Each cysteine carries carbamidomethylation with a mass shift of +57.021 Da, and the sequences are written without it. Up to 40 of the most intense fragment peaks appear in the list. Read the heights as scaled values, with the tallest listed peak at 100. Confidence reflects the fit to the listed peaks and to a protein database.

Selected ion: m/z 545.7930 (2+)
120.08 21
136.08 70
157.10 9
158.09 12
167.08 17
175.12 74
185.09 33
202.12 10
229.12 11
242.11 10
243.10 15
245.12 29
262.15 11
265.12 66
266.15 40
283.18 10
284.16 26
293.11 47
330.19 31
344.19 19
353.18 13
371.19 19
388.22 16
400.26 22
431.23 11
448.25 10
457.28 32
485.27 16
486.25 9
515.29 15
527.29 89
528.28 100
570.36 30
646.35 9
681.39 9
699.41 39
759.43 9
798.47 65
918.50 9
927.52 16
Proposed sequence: YEVELGPGVK
Chance of being right: 99%
Lower-ranked matches: none in contention
Modifications: none
Intensity explained: 36%
Cleavages seen: 6 of 9
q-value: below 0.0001
Measured neutral mass: 1089.571 Da
Fragment matches: imm(Y) at 136.08, a2 at 265.12, b2 at 293.11, y4 at 400.26, y5 at 457.28, y6 at 570.36, y7-H2O at 681.39, y7 at 699.41, y8 at 798.47, y9 at 927.52

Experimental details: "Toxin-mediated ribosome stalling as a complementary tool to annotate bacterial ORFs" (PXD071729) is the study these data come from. The biological source of the sample is Mycobacterium tuberculosis H37Rv. Proteins were proteolysed with trypsin. Source instrument: Orbitrap Eclipse.